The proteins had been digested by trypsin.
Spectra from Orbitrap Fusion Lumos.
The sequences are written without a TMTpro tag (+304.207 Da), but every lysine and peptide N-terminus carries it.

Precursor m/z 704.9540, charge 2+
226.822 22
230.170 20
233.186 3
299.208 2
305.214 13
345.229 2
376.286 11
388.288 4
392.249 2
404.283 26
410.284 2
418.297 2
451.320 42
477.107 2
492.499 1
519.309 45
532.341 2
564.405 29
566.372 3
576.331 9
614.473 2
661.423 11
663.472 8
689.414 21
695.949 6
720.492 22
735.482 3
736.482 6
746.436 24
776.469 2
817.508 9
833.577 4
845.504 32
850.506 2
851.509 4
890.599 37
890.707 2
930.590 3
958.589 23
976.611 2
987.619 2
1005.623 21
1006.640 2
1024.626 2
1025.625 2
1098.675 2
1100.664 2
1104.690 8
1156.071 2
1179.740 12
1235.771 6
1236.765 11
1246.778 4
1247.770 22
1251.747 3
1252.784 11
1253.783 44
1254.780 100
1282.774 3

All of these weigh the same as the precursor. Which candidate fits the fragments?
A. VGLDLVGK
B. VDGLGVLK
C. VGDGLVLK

B.

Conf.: 99%
Explained peaks:
- 451.32: y1
- 564.41: y2
- 663.47: y3
- 720.49: y4
- 833.58: y5
- 890.60: y6
- 1005.62: y7
- 404.28: b1
- 519.31: b2
- 576.33: b3
- 689.41: b4
- 746.44: b5
- 845.50: b6
- 958.59: b7
- 987.62: y7-H2O
- 376.29: a1
- 661.42: a4
- 817.51: a6
- 930.59: a7
- 695.95: prec-H2O^2+
- 305.21: cleaved tag